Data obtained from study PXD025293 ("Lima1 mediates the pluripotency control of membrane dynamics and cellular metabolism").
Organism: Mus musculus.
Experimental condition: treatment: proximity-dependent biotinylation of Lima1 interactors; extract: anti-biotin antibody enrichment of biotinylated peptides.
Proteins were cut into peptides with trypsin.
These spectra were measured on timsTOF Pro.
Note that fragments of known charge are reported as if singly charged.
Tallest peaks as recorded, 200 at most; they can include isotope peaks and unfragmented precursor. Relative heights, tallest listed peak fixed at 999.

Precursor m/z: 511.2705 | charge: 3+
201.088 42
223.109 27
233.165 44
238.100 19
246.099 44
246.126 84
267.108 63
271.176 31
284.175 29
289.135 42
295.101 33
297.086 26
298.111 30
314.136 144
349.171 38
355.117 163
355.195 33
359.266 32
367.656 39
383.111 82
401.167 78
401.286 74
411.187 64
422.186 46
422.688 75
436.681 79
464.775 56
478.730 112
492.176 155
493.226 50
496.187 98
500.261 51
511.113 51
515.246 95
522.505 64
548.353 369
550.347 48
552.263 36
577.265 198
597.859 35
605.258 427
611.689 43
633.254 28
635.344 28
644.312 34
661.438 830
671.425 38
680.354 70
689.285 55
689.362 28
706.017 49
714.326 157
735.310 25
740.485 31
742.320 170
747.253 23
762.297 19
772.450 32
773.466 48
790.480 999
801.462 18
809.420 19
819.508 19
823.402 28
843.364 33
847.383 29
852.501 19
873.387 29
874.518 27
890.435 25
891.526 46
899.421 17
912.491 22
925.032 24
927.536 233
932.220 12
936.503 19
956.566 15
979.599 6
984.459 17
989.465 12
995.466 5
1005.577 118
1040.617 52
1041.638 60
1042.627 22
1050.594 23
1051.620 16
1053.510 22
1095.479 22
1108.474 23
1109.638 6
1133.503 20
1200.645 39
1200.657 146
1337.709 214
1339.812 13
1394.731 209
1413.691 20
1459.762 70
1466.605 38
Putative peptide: HGHC[+57.0215]LHEIFLLR [0.99]
Modified residues: carbamidomethylation on C4
Calculated mass: 1530.7878 Da
Precursor error: +1.2 ppm
Cleavages seen: 9 of 11
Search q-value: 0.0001
Protein: Alkyldihydroxyacetonephosphate synthase, peroxisomal (Agps, Q8C0I1)
Organism: Mus musculus
Peptide ends: one end was not made by the enzyme
Ion assignments:
790.480	y6
661.438	y5
605.258	b5
548.353	y4
927.536	y7
1337.709	y10
1394.731	y11
577.265	a5
742.320	b6
355.117	int. GHC[+57.0215]
714.326	a6
492.176	b4
1200.657	y9
314.136	b3-H2O
401.286	y3
267.108	int. HE
1040.617	y8
271.176	y2-NH3
689.362	y11-NH3++